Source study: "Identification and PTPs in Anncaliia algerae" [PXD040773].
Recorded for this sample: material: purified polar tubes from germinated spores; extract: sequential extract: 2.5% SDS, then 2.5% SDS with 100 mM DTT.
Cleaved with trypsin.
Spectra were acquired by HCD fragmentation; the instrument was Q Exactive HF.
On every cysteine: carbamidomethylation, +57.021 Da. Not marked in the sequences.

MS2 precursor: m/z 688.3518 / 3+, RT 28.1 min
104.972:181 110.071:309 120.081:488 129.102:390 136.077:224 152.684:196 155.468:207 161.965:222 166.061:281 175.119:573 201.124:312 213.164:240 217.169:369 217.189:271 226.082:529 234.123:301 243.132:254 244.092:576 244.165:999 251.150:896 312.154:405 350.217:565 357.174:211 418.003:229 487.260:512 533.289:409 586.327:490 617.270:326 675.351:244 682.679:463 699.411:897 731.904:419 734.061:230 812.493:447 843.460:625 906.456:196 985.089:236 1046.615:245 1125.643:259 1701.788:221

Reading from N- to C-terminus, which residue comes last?
That is arginine (R).

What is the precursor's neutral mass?
The value is 2062.034 Da, the product of (m/z − 1.00728) and 3.

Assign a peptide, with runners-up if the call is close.
QDIEDLESSPHIIVGTPGR (confidence 99%)

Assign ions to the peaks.
110.071 [Imm-H], 175.119 [y_1], 226.082 [b_2-H2O], 243.132 [internal IE], 244.092 [b_2], 251.150 [internal HI], 350.217 [y_7^2+], 357.174 [b_3], 487.260 [y_5], 586.327 [y_6], 617.270 [b_11-H2O^2+], 675.351 [y_13^2+], 682.679 [prec-NH3^3+], 699.411 [y_7], 731.904 [y_14^2+], 812.493 [y_8], 1046.615 [y_10]

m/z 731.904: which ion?
For m/z 731.904, the assignment is y_14^2+: the last 14 residues (LESSPHIIVGTPGR), charge 2+.

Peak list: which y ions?
y1, y5, y6, y7, y8, y10, y13 and y14.

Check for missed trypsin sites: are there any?
Count: 0.